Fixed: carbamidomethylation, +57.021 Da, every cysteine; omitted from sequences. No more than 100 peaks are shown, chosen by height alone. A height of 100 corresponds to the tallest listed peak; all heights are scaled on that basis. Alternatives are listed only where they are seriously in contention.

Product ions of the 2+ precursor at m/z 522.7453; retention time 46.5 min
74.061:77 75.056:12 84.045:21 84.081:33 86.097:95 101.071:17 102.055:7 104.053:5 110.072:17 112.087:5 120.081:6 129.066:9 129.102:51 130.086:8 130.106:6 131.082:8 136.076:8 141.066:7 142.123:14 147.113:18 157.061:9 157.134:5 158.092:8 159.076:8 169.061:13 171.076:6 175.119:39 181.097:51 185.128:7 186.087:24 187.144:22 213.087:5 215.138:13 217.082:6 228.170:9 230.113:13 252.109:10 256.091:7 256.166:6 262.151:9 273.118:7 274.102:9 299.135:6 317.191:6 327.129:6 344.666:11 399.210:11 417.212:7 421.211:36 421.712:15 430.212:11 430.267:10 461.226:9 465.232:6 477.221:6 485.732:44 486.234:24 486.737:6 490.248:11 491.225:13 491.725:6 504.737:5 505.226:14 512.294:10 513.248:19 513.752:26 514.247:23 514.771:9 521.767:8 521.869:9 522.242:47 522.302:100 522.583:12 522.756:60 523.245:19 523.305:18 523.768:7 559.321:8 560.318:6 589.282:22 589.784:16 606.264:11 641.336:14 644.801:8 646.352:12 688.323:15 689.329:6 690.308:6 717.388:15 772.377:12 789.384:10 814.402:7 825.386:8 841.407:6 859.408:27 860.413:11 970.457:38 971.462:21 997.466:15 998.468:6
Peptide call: GQSMEIHSR 90%
Modifications: none; Chemical formula: C41H69N15O15S; Calculated mass: 1043.4818 Da; Share of listed intensity explained: 22%; Cleavages seen: 7 of 8; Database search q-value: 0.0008
Peak labels: 175.119 (y1), 262.151 (y2), 399.210 (y3), 512.294 (y4), 641.336 (y5), 772.377 (y6), 859.408 (y7), 430.212 (y7++), 186.087 (b2), 273.118 (b3), 169.061 (b2-NH3), 256.091 (b3-NH3), 158.092 (a2), 84.045 (imm. E-H2O), 86.097 (imm. L/I), 101.071 (imm. Q), 102.055 (imm. E), 104.053 (imm. M), 110.072 (imm. H), 112.087 (imm. R-NH3), 860.413 (y7 iso1)

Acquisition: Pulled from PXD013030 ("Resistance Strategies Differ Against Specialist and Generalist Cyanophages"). The sample: organism: Synechococcus; treatment: uninfected. The digestion used trypsin. Spectra from Q Exactive, fragmentation method HCD.